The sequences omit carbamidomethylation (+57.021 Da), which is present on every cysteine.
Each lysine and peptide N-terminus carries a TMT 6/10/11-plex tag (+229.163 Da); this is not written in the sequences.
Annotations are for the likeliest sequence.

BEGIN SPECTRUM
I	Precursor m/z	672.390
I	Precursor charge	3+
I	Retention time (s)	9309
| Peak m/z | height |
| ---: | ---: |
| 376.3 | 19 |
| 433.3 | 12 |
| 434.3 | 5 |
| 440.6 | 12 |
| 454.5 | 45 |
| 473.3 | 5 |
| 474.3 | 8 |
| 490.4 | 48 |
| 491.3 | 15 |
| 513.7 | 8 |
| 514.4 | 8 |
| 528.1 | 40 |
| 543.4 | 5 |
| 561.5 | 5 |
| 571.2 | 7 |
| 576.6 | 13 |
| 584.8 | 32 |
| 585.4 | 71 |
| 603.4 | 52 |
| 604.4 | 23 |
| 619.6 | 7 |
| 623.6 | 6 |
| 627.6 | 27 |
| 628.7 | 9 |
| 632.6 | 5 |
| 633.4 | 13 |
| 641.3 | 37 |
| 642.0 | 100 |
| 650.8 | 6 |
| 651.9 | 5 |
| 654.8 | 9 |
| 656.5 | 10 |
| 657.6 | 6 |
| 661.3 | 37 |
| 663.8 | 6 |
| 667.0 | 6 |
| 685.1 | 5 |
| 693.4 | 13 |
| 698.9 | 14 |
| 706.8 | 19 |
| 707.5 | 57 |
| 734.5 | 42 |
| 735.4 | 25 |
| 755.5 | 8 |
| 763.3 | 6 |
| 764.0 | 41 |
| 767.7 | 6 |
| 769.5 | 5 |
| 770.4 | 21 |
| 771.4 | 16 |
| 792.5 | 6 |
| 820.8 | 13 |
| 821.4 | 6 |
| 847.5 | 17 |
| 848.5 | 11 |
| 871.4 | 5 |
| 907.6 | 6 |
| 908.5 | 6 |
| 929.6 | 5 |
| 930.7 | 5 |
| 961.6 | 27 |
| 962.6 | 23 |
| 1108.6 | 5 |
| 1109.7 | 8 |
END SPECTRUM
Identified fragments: 376.3: y1, 490.4: y2, 603.4: y3, 734.5: y4, 847.5: y5, 961.6: y6, 1108.6: y7, 623.6: y8^2+, 543.4: b3, 656.5: b4, 770.4: b5, 907.6: b6, 454.5: b6^2+, 528.1: b7^2+, 584.8: b8^2+, 641.3: b9^2+, 706.8: b10^2+, 763.3: b11^2+, 473.3: y2-17, 491.3: y2 isotope, 604.4: y3 isotope, 657.6: b4 isotope, 735.4: y4 isotope, 848.5: y5 isotope
Proposed sequence: EALINHFNLMINK (prob. 99%)
Mods: only the fixed ones
Formula: C86[13C]8H153N21[15N]2O23S
Calculated monoisotopic mass: 2014.1439 Da
Cleavages seen: 10 of 12
Protein's organism: Homo sapiens
Neutral mass: 2014.148 Da
Order not shown by the fragments: E1-L3

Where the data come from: The sample derives from Homo sapiens. Experimental condition: run type: fraction series; strain: Jurkat; material: cells; health: T-cell acute lymphoblastic leukemia cell line; time: 4 hours; tmt channels: vehicle (DMSO) x3, ALV1 1 µM, ALV2 1 µM; fraction: 2. Digestion enzyme: trypsin. Instrument and fragmentation method: Orbitrap Fusion Lumos, CID. Expect fragment mass errors of up to 0.5 m/z.